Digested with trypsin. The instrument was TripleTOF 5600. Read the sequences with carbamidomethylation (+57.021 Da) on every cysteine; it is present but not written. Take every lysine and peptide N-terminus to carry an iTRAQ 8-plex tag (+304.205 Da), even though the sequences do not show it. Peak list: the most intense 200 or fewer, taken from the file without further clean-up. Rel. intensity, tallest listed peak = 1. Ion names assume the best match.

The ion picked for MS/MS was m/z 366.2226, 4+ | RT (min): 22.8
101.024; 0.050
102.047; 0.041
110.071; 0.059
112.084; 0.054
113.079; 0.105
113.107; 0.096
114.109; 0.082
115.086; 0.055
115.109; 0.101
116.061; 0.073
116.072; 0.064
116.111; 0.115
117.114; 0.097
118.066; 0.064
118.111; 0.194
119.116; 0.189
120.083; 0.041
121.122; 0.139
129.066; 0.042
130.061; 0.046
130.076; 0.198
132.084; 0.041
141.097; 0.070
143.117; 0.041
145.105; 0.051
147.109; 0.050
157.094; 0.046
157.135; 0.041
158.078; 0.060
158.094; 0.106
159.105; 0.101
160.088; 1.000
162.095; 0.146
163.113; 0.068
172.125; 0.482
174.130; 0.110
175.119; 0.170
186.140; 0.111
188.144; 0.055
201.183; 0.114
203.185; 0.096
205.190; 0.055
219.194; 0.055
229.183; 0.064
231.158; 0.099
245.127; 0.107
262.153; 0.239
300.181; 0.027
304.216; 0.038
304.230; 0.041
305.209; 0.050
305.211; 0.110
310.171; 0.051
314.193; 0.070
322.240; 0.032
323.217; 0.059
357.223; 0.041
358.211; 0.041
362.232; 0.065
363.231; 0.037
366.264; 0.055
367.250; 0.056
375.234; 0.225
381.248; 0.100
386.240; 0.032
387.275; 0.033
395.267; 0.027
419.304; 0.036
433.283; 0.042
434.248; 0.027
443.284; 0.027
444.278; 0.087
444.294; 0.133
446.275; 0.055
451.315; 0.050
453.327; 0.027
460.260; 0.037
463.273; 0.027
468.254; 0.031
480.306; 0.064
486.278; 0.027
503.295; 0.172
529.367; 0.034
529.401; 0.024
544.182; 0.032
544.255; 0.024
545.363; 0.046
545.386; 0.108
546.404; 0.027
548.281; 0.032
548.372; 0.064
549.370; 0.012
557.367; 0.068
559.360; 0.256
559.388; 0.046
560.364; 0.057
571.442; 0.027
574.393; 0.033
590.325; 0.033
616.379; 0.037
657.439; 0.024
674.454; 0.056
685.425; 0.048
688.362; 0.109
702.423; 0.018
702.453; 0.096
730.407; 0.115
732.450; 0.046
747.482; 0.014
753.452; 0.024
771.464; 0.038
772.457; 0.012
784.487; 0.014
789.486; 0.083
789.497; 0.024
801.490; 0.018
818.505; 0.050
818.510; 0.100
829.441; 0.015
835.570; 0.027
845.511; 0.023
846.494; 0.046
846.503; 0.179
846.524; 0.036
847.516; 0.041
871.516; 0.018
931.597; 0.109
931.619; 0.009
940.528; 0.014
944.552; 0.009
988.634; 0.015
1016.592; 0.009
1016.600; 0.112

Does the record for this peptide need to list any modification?
Nope.

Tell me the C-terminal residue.
Arginine, R.

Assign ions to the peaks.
{"175.119": "y1 +R", "262.153": "y2 +S", "375.234": "y3 +L", "446.275": "y4 +A", "503.295": "y5 +G", "616.379": "y6 +L", "231.158": "b1++ +R", "574.393": "b2 +I", "702.453": "b3 +Q", "789.486": "b4 +S", "846.503": "b5 +G", "480.306": "b6++ +L", "1016.600": "b7 +G", "158.094": "y1-NH3", "245.127": "y2-NH3", "357.223": "y3-H2O", "358.211": "y3-NH3", "300.181": "y6-NH3++", "557.367": "b2-NH3", "685.425": "b3-NH3", "771.464": "b4-H2O", "772.457": "b4-NH3", "386.240": "b4-H2O++", "546.404": "a2", "674.454": "a3", "818.510": "a5", "305.211": "whole tag", "113.107": "reporter ion", "114.109": "reporter ion", "115.109": "reporter ion", "116.111": "reporter ion", "117.114": "reporter ion", "118.111": "reporter ion", "119.116": "reporter ion", "121.122": "reporter ion"}

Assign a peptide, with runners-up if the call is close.
RIQSGLGALSR - very strong

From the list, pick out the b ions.
b1, b2, b3, b4, b5, b6 and b7.

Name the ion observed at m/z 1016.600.
The m/z 1016.600 peak is b7, meaning the first 7 residues (RIQSGLG), charge 1+.

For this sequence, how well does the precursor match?
Expected m/z 366.2255; deviation -8.0 ppm.

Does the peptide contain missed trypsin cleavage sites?
Missed sites: 1, after R1.